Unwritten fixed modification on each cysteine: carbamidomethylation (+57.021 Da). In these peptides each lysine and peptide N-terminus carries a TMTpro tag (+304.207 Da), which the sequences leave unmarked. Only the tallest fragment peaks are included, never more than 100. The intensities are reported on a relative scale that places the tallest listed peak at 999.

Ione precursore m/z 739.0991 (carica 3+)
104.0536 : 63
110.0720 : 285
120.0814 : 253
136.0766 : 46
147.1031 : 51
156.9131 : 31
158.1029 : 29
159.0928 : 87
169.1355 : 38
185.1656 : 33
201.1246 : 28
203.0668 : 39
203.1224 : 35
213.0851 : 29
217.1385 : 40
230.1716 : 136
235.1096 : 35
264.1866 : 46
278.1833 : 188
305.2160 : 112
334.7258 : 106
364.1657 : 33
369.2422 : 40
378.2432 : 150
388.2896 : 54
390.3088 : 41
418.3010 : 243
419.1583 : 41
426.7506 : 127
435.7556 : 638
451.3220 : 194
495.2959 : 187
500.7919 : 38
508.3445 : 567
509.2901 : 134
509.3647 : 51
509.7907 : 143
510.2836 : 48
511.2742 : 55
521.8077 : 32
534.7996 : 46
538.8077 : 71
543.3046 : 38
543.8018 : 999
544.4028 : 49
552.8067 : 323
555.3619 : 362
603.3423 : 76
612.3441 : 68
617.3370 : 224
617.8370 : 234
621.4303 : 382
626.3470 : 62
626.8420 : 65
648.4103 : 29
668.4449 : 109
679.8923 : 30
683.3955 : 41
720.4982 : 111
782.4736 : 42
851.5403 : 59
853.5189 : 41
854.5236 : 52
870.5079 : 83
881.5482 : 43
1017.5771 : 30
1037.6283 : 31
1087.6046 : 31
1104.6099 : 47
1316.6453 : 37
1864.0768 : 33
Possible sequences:
1) LHISDFSFLMVLGK: 99%
Modifications: only the fixed ones
Formula: C92[13C]14H169N19[15N]4O25S
Intensity explained: 77%
Bond coverage: 13 of 13
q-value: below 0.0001
Protein: Protein kinase C gamma type (Prkcg, P63318)
Protein positions: 346-359
Species: Mus musculus
Observed mass: 2214.275 Da
Order not fixed by the main ion series: none
Interpreted peaks:
Imm-M 104.05
Imm-H 110.07
Imm-F 120.08
IS internal 201.12
SD internal 203.07
FS internal 235.11
b2++ 278.18
tag ion 305.22
b3++ 334.73
b4-H2O++ 369.24
b4++ 378.24
a1 390.31
b1 418.30
b5-H2O++ 426.75
b5++ 435.76
y1 451.32
y2 508.34
b6++ 509.29
b6++ isotope 509.79
b7-H2O++ 543.80
b7++ 552.81
b2 555.36
b8-H2O++ 617.34
b8-H2O++ isotope 617.84
y3 621.43
b8++ 626.35
b3 668.44
y4 720.50
y5 851.54
b5 870.51
b6 1017.58
b7 1104.61

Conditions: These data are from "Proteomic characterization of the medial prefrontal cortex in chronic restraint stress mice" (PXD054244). This one is from Mus musculus. The sample: material: medial prefrontal cortex. The digesting enzyme was trypsin. Tandem mass spectra were obtained on Orbitrap Fusion Lumos.